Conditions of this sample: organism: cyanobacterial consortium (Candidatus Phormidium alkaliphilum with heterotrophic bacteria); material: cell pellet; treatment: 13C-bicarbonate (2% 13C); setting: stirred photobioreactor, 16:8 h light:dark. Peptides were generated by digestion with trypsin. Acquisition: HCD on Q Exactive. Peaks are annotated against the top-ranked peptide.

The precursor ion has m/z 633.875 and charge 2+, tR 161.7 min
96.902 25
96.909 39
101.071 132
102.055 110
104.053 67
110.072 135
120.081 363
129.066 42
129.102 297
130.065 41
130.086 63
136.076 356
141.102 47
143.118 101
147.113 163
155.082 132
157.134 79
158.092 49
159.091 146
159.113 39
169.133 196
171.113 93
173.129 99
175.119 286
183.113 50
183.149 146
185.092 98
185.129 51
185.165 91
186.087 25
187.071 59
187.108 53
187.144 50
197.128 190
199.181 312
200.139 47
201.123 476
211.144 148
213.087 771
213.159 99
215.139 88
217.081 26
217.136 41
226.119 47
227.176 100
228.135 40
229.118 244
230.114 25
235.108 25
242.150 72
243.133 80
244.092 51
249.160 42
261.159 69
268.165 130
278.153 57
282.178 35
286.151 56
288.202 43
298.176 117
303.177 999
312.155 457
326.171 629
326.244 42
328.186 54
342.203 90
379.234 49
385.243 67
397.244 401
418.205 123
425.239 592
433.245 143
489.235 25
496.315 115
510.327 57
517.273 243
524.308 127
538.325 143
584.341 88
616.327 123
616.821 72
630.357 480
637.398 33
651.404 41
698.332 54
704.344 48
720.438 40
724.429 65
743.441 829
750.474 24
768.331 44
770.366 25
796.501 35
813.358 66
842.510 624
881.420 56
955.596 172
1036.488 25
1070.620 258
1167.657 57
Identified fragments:
mz,ion
175.12,y1
303.18,y2
418.21,y3
517.27,y4
630.36,y5
743.44,y6
842.51,y7
955.60,y8
1070.62,y9
584.34,y10^2
197.13,b2
312.16,b3
425.24,b4
524.31,b5
637.40,b6
750.47,b7
158.09,y1-17
286.15,y2-17
169.13,a2
397.24,a4
496.32,a5
326.17,internal PDI
326.24,internal IVI
328.19,internal DIV
538.33,internal PDIVI
651.40,internal PDIVIL
101.07,Q immonium
Peptide call: VPDIVILVDQR (near certain, 99%)
Monoisotopic mass: 1265.7343 Da; Intensity explained: 50%; Bonds covered: 10 of 10; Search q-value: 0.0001; Neutral mass: 1265.735 Da